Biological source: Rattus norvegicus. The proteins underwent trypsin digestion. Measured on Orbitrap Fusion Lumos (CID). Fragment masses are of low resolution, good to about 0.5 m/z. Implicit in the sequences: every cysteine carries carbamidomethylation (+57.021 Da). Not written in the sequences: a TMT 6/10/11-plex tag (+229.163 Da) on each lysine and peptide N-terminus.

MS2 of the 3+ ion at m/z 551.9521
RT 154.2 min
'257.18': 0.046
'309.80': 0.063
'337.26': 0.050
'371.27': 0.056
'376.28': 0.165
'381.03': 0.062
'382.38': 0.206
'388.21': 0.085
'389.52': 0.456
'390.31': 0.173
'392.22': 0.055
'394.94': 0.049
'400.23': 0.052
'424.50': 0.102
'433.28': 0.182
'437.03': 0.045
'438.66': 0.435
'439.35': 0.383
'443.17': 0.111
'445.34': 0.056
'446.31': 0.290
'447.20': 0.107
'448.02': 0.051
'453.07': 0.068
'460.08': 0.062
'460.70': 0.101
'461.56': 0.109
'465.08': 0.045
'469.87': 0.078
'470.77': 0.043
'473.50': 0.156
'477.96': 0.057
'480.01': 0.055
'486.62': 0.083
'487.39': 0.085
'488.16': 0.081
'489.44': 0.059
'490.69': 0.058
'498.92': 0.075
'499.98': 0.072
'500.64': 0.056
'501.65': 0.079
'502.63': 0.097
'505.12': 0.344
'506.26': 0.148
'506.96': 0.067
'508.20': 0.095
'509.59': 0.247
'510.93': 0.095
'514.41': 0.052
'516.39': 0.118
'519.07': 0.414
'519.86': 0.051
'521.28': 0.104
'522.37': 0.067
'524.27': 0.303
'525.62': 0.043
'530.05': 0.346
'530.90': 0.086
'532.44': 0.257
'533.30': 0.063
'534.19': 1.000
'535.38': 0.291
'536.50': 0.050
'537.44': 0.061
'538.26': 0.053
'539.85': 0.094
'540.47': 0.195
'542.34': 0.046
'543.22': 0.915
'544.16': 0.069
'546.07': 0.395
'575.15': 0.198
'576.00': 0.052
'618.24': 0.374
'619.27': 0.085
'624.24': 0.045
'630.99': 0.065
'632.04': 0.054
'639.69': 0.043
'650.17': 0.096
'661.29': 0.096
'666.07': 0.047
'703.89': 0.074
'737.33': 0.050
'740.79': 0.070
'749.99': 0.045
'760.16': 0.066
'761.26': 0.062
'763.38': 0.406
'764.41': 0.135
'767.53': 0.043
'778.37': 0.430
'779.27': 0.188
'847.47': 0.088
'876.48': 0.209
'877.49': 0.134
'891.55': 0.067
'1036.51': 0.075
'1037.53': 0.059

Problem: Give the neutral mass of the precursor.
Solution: With 1.00728 as the proton mass, (m/z − 1.00728) × 3 = 1652.834 Da.

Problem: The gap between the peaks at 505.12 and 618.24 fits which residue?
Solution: Here the gap is 113.12, a match for leucine or isoleucine (L/I) with its residue mass of 113.08.

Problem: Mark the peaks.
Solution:
309.80,y5^2+
389.52,y6^2+
438.66,b5^2+
446.31,y7^2+
502.63,y8^2+
505.12,y4
506.26,y4 13C
519.07,b6^2+
521.28,b2
546.07,precursor-18^3+
575.15,b7^2+
618.24,y5
619.27,y5 13C
650.17,b3
763.38,b4
764.41,b4 13C
778.37,y6
779.27,y6 13C
876.48,b5
877.49,b5 13C
891.55,y7
1036.51,b6
1037.53,b6 13C

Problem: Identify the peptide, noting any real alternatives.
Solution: QYELLCLDNTR
How sure: 99%

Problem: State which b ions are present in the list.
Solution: b2, b3, b4, b5, b6 and b7.

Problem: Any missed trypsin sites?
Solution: It has none.

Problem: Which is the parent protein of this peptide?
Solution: Serotransferrin (Tf, P12346), residues 241 to 251 (shared; other genes: 1).